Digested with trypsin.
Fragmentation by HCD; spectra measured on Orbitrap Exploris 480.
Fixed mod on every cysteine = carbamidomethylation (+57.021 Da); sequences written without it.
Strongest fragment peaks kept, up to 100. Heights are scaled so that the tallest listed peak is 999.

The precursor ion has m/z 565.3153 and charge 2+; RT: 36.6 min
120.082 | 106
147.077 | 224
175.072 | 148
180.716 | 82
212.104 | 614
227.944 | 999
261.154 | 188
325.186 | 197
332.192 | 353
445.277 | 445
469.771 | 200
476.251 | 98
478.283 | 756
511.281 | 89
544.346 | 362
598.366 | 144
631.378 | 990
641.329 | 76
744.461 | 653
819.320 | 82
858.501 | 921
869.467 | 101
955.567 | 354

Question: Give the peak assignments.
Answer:
- y3+ +GGK, 261.15
- y4+ +A, 332.19
- y5+ +L, 445.28
- y6+ +V, 544.35
- y7+ +S, 631.38
- y8+ +L, 744.46
- y9+ +N, 858.50
- y10++ +P, 478.28
- b2+ +SS, 175.07
- b9+, 869.47
- y10-NH3++, 469.77
- a2+, 147.08
- internal PN, 212.10
- internal PNL, 325.19

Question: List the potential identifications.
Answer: SSPNLSVLAGGK
How sure: high
Other candidates: none

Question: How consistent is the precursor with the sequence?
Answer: +1.9 ppm, based on a calculated m/z of 565.3142.

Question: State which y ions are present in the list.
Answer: y3, y4, y5, y6, y7, y8, y9 and y10.